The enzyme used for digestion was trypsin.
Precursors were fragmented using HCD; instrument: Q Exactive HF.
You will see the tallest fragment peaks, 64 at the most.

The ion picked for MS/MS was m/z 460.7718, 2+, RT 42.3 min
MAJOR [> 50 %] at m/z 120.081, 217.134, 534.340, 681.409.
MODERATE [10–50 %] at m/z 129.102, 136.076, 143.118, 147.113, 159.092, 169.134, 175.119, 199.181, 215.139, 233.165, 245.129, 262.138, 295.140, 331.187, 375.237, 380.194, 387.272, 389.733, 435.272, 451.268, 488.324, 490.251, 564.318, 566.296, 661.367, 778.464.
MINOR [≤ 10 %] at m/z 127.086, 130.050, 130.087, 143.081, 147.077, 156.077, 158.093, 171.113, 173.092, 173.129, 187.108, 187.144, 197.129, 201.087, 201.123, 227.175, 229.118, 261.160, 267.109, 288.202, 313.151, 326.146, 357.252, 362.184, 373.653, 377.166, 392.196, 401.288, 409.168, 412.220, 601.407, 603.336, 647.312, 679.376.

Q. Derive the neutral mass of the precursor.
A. Mass (neutral) 919.529 Da, computed as (m/z − 1.00728) × 2.

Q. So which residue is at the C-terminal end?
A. R, that is, arginine.

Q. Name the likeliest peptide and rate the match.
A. AAPFFIVR (99%)

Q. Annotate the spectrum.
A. 175.119 is y1, 387.272 is y3, 534.340 is y4, 681.409 is y5, 778.464 is y6, 389.733 is y6 2+, 143.081 is b2, 158.093 is y1-NH3, 392.196 is internal-PFF, 120.081 is Imm-F

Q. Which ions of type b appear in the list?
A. b2.

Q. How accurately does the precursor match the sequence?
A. Referenced to the computed m/z of 460.7713, the error is +1.2 ppm.

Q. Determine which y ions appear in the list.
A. y1, y3, y4, y5 and y6.